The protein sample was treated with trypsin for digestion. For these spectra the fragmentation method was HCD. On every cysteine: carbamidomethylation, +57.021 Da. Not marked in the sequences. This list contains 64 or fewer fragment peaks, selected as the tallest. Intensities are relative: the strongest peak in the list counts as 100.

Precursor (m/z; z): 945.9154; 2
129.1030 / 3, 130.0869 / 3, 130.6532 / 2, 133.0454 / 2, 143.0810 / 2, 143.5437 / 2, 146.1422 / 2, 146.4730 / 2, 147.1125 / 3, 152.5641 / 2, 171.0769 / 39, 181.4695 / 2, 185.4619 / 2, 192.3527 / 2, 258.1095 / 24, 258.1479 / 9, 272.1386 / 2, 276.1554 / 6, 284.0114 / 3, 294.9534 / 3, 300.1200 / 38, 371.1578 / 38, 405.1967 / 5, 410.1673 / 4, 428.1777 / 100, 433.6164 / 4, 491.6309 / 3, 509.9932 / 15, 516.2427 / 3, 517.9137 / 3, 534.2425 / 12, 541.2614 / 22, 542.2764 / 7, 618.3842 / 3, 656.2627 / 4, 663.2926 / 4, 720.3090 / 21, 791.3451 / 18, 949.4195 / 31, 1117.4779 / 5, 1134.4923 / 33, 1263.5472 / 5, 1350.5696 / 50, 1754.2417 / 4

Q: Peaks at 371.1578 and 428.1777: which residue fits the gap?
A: Observed difference: 57.0199. Matching residue: glycine (G). Residue mass: 57.0215.

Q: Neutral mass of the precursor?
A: Neutral mass = 2 × (m/z − 1.00728) = 1889.816 Da.

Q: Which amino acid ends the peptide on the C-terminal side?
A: K = lysine.

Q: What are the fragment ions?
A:
147.1125 y1 +K
276.1554 y2 +E
405.1967 y3 +E
534.2425 y4 +E
663.2926 y5 +E
720.3090 y6 +G
791.3451 y7 +A
949.4195 y9 +GT
1134.4923 y11 +GQ
1263.5472 y12 +E
1350.5696 y13 +S
171.0769 b1 +(+42.01)-Q
300.1200 b2 +E
371.1578 b3 +A
428.1777 b4 +G
541.2614 b5 +I
129.1030 y1-18
130.0869 y1-17
258.1479 y2-18
1117.4779 y11-17
410.1673 b4-18
143.0810 a1
258.1095 int EAG

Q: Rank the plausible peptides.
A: (+42.01)-QEAGISEGQGTAGEEEEK (high, 99%)